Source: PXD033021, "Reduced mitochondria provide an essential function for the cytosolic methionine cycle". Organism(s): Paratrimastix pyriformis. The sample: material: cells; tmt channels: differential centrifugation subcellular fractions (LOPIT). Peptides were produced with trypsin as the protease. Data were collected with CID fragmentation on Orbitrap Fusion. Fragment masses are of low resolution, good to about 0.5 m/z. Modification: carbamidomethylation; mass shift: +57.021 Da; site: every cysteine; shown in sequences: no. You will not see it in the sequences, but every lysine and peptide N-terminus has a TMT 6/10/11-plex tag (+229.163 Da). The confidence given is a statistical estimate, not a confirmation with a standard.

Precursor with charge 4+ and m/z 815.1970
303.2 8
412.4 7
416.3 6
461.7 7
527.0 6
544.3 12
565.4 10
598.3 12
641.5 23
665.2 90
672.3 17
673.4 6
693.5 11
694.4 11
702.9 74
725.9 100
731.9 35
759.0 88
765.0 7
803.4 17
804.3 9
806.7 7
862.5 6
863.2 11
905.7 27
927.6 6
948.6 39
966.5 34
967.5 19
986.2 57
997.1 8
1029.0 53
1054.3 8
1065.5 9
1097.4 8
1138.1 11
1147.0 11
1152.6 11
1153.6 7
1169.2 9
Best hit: DVLEHVALDKDVEALSVYMQQLQR
Certainty: 0.99
Modified residues: only the fixed ones
Calculated mass: 3256.7531 Da
Error: +1.8 ppm
Matched intensity: 63%
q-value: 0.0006
Protein match: L-type lectin-like domain-containing protein (PAPYR_3401, A0ABQ8URN2)
Residues: 366-389
Protein's organism: Paratrimastix pyriformis
Residues whose order the peaks leave open: D1-H5, A7-E13, Q21-L22, Q23-R24
Peak identities: 303.2 y2 | 412.4 b5^2 | 461.7 b6^2 | 544.3 y4 | 641.5 b13^3 | 665.2 b14^3 | 672.3 y5 | 673.4 y5 isotope | 702.9 b15^3 | 731.9 b16^3 | 765.0 b17^3 | 803.4 y6 | 804.3 y6 isotope | 863.2 b19^3 | 905.7 b20^3 | 948.6 y7-H2O or b21^3 | 966.5 y7 | 967.5 y7 isotope | 986.2 b22^3 | 997.1 b14^2 | 1065.5 y8 | 1097.4 b16^2 | 1138.1 b17-H2O^2 or b17-NH3^2 | 1147.0 b17^2 | 1152.6 y9 | 1153.6 y9 isotope